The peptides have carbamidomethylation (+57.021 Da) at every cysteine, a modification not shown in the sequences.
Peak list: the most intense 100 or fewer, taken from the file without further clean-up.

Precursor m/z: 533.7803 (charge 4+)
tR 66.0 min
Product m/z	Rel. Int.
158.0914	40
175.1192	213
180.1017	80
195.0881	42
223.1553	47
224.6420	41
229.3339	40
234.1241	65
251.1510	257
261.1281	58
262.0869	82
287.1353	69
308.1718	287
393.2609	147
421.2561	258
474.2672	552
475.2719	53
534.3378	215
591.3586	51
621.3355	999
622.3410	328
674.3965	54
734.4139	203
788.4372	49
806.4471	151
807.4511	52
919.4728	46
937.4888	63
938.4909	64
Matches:
1. LHGLIGTNMIM[+15.9949]NSIFGLER, 90%
2. LHGLIGTNM[+15.9949]IMNSIFGLER, 5%
Too few site-determining ions to place the modification firmly.
Chemical formula: C93H154N26O27S2
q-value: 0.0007
From protein: Cyclic di-AMP receptor B (darB, O31698)
Position in protein: 57-75
Species: Bacillus subtilis
Order not fixed by the main ion series: L1-H2, I5-G6, T7-N8, I10-S13, G16-E18
Fragment annotation for the leading candidate: 158.0914 is y1-17, 175.1192 is y1, 195.0881 is internal-HG, 223.1553 is a2, 251.1510 is b2, 261.1281 is internal-IM[+15.9949], 262.0869 is internal-M[+15.9949]N, 287.1353 is y2-17, 308.1718 is b3, 393.2609 is a4, 421.2561 is b4, 474.2672 is y4, 475.2719 is y4 isotope, 591.3586 is b6, 621.3355 is y5, 622.3410 is y5 isotope, 674.3965 is b7-18, 734.4139 is y6, 788.4372 is b8-18, 806.4471 is b8, 807.4511 is b8 isotope, 919.4728 is b9-18, 937.4888 is b9, 938.4909 is b9 isotope

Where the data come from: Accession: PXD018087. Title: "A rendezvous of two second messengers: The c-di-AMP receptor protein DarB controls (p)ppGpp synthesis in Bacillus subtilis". Sample organism: Bacillus subtilis subsp. subtilis str. 168. Experimental condition: strain: 168; material: affinity pull-down eluate; extract: SDS-PAGE gel band, in-gel trypsin digest. The enzyme used for digestion was trypsin. Fragment ions were generated by HCD.